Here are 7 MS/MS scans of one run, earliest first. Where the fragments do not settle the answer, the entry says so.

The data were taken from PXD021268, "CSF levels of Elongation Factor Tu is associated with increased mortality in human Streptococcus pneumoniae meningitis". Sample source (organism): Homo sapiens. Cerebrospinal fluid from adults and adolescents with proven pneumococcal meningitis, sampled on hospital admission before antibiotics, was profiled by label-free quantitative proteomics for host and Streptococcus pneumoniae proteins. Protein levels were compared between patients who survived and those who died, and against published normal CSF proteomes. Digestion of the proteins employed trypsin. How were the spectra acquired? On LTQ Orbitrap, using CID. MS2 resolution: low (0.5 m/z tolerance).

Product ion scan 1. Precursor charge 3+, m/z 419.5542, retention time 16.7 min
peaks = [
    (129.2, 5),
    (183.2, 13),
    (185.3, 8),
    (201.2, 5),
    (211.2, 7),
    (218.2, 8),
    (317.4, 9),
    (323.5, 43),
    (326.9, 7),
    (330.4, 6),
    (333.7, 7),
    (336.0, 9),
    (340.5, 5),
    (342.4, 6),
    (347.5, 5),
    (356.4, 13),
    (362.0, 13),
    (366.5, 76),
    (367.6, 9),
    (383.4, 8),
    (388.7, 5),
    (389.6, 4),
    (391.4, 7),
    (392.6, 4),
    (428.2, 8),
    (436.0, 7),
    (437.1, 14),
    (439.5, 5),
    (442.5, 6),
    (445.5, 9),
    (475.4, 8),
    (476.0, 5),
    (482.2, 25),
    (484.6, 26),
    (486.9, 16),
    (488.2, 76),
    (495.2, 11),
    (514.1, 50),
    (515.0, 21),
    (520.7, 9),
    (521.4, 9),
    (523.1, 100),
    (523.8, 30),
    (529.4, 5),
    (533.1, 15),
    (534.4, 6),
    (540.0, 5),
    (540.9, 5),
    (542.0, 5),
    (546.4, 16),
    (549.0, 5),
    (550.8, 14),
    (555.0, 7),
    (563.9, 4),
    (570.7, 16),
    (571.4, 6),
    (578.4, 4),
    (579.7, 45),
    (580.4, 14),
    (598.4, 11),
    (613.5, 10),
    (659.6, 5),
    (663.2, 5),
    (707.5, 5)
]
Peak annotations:
mz,ion
218.2,y2
546.4,y5
486.9,y9^2+
550.8,y10^2+
598.4,b5
356.4,b6^2+
520.7,b9^2+
580.4,b5-18
Putative IDs: {"(cam)-VKSPELQAEAK": "25%", "something unlisted": "75%"}
Measured neutral mass: 1255.641 Da

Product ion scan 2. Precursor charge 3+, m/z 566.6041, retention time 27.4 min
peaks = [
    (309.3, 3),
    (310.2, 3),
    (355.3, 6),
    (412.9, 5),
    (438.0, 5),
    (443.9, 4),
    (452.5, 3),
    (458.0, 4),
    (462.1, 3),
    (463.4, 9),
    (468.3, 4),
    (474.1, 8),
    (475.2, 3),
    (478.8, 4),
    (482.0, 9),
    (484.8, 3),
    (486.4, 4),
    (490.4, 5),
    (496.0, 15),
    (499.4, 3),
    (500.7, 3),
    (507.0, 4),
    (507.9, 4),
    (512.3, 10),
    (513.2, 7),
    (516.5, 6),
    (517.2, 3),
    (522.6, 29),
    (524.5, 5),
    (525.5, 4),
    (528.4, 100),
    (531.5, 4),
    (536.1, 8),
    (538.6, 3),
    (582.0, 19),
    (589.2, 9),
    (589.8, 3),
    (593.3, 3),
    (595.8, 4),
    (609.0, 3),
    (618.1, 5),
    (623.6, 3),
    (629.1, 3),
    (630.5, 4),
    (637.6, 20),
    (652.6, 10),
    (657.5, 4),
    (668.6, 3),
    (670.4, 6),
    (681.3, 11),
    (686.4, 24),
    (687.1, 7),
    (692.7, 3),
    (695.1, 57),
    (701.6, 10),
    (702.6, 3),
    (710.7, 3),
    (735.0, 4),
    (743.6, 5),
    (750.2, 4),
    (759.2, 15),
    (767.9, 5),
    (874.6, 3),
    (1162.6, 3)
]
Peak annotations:
mz,ion
874.6,y8
589.2,y10^2+
743.6,y12^2+
496.0,y12^3+
528.4,y13^3+
1162.6,b10
582.0,b10^2+
630.5,b11^2+
695.1,b12^2+
759.2,b13^2+
522.6,y13-18^3+ or y13-17^3+
Putative IDs: {"DPNH(cam)FRPAGLPEKY": "65%", "something unlisted": "35%"}
Measured neutral mass: 1696.790 Da

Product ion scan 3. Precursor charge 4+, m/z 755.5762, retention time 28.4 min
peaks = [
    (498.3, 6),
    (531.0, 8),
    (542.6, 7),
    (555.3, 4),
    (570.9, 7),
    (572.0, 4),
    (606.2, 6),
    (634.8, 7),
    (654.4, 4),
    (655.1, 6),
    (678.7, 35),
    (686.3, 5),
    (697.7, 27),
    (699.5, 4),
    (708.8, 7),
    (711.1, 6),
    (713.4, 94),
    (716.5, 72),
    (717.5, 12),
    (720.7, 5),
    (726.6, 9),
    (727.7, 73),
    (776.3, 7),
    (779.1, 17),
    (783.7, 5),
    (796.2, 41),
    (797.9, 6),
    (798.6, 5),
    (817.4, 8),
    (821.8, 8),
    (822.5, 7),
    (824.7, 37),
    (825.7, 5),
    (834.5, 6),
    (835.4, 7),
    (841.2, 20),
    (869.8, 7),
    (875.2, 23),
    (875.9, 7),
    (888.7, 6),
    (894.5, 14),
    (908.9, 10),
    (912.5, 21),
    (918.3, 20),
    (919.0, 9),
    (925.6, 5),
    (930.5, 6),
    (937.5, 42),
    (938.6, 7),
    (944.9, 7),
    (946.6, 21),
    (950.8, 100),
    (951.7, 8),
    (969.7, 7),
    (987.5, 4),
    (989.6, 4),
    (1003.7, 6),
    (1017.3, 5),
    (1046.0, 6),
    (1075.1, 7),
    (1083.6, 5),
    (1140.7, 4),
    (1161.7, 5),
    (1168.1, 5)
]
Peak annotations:
mz,ion
498.3,y4
946.6,y8
1140.7,y9
727.7,y12^2+
824.7,y14^2+
678.7,y17^3+
697.7,y18^3+
894.5,y23^3+
987.5,b9
726.6,y6 or b13-18^2+
Putative IDs: {"LPEC(cam)EADDGC(cam)PKPPEIAH(cam)GYVEHSVR": "40%", "LPEC(cam)EADDGC(cam)PKPPEIAHGYVEH(cam)SVR": "10%", "LPEC(cam)EADDGC(cam)PKPPEIAHGYVE(cam)HSVR": "10%", "LPEC(cam)EADDGC(cam)PKPPE(cam)IAHGYVEHSVR": "5%", "something unlisted": "35%"}
Measured neutral mass: 3018.276 Da

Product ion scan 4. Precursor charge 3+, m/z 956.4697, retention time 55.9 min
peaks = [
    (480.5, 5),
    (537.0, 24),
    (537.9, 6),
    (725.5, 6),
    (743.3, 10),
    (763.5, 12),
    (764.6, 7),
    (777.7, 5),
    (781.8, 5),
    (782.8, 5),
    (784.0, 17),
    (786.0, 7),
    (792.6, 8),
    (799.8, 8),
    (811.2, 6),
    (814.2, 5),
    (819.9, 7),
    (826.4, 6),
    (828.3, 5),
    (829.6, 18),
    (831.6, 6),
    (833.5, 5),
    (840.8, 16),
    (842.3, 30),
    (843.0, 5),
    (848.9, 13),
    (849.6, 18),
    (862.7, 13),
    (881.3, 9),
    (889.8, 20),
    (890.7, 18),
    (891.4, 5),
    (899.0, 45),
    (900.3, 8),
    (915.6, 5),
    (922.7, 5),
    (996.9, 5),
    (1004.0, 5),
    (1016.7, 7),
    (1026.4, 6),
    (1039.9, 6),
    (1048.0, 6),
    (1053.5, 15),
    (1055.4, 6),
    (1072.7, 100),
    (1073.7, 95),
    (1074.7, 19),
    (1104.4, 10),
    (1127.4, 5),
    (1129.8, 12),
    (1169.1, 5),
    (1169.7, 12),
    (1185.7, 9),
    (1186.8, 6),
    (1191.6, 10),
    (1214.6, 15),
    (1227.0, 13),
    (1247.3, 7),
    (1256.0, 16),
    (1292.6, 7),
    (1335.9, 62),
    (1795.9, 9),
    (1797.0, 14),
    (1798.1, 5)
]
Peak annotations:
mz,ion
763.5,y6
862.7,y7
1072.7,y9
537.0,y9^2+
1185.7,y10
743.3,y12^2+
1104.4,y18^2+
842.3,b14^2+
1795.9,b15
1053.5,b18^2+
1191.6,b20^2+
764.6,y6 iso1
1186.8,y10 iso1
Putative IDs: {"VVSMDENFHPLNE(cam)LIPLVYIQDPK": "15%", "VVSMDENFH(cam)PLNELIPLVYIQDPK": "15%", "(cam)-VVSMDENFHPLNELIPLVYIQDPK": "5%", "something unlisted": "65%"}
Measured neutral mass: 2866.387 Da

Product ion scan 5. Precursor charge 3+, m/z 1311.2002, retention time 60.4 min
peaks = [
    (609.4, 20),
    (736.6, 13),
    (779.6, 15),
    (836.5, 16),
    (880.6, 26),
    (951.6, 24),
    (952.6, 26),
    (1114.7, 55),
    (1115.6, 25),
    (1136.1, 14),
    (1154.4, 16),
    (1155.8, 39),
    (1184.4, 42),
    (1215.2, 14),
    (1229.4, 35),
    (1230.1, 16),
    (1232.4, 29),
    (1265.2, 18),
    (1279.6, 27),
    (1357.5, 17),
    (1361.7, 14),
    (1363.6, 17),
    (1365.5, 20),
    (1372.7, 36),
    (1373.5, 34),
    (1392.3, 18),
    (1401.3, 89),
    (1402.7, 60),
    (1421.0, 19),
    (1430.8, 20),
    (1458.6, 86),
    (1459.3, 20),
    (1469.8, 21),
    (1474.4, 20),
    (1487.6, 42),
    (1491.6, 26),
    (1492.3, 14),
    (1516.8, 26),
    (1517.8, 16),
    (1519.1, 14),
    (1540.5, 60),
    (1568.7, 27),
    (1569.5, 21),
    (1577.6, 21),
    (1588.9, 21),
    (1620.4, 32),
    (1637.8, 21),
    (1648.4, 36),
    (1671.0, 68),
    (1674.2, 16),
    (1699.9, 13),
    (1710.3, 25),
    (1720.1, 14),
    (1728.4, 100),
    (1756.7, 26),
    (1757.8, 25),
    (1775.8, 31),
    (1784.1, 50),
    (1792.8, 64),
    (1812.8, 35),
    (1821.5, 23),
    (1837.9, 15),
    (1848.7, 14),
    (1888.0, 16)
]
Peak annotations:
mz,ion
609.4,y5
779.6,y7
880.6,y8
951.6,y9
1114.7,y10
1516.8,y13
1888.0,y16
1155.8,y20^2+
1229.4,y21^2+
1792.8,b16
1421.0,y26-18^2+
836.5,b6-18
1775.8,b16-17
1458.6,y27^2+ or b13-17
1115.6,y10 iso1
1517.8,y13 iso1
Putative IDs: {"(cam)-YQEDTC(cam)YGDAGSAFAVHDLEEDTWYATGILSFDK": "30%", "something unlisted": "70%"}
Measured neutral mass: 3930.579 Da

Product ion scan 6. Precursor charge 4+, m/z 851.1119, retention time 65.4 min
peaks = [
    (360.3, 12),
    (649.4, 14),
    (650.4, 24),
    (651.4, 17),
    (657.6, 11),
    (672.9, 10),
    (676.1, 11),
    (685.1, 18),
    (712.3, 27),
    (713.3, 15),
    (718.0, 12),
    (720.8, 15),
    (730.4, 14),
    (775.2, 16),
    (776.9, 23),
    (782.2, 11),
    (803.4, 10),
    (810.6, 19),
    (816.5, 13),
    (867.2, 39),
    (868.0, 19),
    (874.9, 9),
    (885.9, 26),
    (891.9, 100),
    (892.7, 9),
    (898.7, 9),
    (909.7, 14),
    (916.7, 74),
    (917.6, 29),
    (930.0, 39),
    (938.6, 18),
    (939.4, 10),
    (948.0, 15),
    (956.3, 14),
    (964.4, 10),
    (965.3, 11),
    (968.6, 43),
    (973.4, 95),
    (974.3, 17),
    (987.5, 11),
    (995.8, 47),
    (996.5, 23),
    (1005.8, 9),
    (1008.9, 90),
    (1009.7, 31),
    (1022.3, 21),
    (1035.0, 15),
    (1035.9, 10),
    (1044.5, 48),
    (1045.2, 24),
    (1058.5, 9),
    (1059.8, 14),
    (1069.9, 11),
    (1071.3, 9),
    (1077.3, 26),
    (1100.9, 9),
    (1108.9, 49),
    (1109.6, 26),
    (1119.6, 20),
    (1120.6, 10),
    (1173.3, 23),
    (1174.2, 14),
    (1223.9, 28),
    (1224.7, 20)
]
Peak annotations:
mz,ion
650.4,y5
1119.6,y9
867.2,y14^2+
916.7,y15^2+
973.4,y16^2+
1008.9,y17^2+
1044.5,y18^2+
1108.9,y19^2+
1173.3,y20^2+
1223.9,y21^2+
730.4,b6
956.3,b8
987.5,y8-18
1120.6,y9 iso1
Putative IDs: {"QPNC(cam)DDPETEEAALVAIDYINQNLPWGYK with a potassium ion in place of a proton (+37.956 Da); the site is not settled": "40%", "something unlisted": "60%"}
Measured neutral mass: 3400.418 Da

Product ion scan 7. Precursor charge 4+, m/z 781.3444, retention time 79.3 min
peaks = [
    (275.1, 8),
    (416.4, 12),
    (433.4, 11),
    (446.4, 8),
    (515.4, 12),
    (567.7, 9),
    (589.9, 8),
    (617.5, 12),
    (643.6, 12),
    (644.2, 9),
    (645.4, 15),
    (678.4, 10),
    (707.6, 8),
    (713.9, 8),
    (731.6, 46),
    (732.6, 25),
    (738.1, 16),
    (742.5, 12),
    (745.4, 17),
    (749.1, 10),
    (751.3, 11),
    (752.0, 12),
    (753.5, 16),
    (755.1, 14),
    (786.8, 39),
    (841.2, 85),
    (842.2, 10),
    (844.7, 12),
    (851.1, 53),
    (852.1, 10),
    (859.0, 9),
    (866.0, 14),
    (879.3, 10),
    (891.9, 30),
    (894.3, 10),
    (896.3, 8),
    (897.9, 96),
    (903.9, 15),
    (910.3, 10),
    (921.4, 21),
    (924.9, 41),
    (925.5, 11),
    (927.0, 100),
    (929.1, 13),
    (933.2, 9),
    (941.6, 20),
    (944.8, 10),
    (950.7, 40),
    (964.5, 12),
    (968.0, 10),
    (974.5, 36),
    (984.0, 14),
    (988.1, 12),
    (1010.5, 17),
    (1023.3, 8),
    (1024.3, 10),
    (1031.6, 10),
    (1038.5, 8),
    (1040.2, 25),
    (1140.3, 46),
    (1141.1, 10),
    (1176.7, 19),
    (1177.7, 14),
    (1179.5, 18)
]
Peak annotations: -
Putative IDs: not identified
Measured neutral mass: 3121.348 Da